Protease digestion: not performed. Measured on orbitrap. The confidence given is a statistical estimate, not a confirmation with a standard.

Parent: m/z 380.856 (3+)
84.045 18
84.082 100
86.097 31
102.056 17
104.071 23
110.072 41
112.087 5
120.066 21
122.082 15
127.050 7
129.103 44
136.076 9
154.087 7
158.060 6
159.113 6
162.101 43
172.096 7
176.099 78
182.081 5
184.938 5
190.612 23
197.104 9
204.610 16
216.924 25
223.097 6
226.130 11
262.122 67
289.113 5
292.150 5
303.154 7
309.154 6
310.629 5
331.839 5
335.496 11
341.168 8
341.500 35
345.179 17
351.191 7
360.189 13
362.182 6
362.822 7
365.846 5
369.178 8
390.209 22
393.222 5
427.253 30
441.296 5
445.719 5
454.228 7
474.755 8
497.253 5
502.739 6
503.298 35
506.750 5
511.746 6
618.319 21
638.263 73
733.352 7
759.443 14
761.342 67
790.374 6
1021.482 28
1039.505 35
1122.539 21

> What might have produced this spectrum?
GRHGDDLRNT, very strong, 99%

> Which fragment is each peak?
176.099 b3^2; 638.263 b6; 262.122 b5^2; 110.072 imm. H; 503.298 y4; 86.097 imm. L/I; 1021.482 b9; 390.209 y3; 618.319 y5; 120.066 y1; 102.056 y1-H2O; 204.610 b4^2; 197.104 b2-NH3; 733.352 y6; 351.191 b3; 454.228 b8^2; 790.374 y7; 502.739 b9-NH3^2; 112.087 imm. R-NH3; 310.629 b6-H2O^2; 445.719 b8-NH3^2

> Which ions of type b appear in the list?
b3, b4, b5, b6, b8 and b9.